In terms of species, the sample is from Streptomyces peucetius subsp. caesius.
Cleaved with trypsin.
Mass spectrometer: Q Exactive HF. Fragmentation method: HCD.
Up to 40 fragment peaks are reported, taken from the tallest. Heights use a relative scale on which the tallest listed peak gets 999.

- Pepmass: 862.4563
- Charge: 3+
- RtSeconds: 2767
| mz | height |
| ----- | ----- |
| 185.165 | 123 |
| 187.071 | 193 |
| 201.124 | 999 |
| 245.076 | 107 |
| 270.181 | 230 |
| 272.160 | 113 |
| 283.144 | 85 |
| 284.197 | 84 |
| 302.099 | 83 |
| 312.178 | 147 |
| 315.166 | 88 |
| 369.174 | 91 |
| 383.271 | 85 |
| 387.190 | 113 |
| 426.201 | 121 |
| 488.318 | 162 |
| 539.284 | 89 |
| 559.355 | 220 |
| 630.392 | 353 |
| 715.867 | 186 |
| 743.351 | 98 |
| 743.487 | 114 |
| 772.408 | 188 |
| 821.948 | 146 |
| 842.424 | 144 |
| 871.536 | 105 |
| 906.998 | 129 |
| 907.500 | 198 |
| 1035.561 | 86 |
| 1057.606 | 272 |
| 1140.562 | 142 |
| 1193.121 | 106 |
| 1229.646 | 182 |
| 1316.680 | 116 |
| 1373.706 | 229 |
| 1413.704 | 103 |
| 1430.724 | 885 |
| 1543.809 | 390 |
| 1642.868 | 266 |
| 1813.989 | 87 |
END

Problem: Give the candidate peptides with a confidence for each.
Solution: TVADEGSLGIVIGGSGN[Deamidated]GEQIAANKVK
Confidence in the match: 0.95

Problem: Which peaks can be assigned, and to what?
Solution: 187.071 int. AD, 201.124 b2+, 245.076 int. DE, 270.181 int. GIV, 272.160 b3+, 284.197 int. LGI, 302.099 int. DEG, 315.166 int. GSLG, 369.174 b4-H2O+, 387.190 b4+, 488.318 y4+, 559.355 y5+, 630.392 y6+, 715.867 y15++, 743.487 y7+, 772.408 y16++, 821.948 y17++, 871.536 y8+, 906.998 y19++, 907.500 y19++ 13C, 1035.561 y22++, 1057.606 y10+, 1193.121 y25++, 1229.646 y12+, 1316.680 y13+, 1373.706 y14+, 1413.704 b16+, 1430.724 y15+, 1543.809 y16+, 1642.868 y17+

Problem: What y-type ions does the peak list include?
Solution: y4, y5, y6, y7, y8, y10, y12, y13, y14, y15, y16, y17, y19, y22 and y25.

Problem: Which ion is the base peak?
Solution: m/z 201.124 corresponds to b2+, i.e. the first 2 residues (TV), charge 1+.

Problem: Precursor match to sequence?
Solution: From the calculated m/z, 862.4521, an error of +4.9 ppm follows.

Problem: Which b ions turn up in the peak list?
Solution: b2, b3, b4 and b16.